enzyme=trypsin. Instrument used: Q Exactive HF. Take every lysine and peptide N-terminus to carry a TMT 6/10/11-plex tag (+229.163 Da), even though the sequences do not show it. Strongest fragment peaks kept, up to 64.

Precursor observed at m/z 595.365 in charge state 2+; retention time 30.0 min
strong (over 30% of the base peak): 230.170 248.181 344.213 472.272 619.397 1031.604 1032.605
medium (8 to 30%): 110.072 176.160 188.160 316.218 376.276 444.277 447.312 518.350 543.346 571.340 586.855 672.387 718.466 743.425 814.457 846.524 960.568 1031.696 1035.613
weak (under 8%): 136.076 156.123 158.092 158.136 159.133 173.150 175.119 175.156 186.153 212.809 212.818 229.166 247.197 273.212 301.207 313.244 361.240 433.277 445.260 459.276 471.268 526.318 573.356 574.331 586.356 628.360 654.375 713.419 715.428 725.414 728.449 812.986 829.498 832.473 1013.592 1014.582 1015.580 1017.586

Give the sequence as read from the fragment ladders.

The uncharged mass of the precursor at m/z 595.365 (2+) is 1188.715 Da.

The y series is read from the C-terminus and starts from water plus a proton (19.018):
y1 376.276: +357.258 = K(+229.16)
y2 447.312: +71.036 = A
y3 518.350: +71.038 = A
y4 619.397: +101.047 = T
y5 718.466: +99.069 = V
y6 846.524: +128.058 = Q
The last y ion falls 343.20 short of MH+, which corresponds to N with the terminal +229.16

b series, read from the N-terminus, starting from a proton (1.007):
b1 344.213: +343.206 = N with the terminal +229.16
b2 472.272: +128.059 = Q
b3 571.340: +99.068 = V
b4 672.387: +101.047 = T
b5 743.425: +71.038 = A
b6 814.457: +71.032 = A
Taking water and the last b ion from MH+ leaves 357.26 = K(+229.16)

The sequence assigned to this spectrum is NQVTAAK, and its computed mass is 1188.723 Da.

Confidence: 99%
Annotated peaks: 230.170 intact tag, 316.218 a1, 344.213 b1, 376.276 y1, 444.277 a2, 447.312 y2, 472.272 b2, 518.350 y3, 543.346 a3, 571.340 b3, 586.855 parent-NH3++, 619.397 y4, 654.375 b4-H2O, 672.387 b4, 715.428 a5, 718.466 y5, 725.414 b5-H2O, 743.425 b5, 814.457 b6, 829.498 y6-NH3, 846.524 y6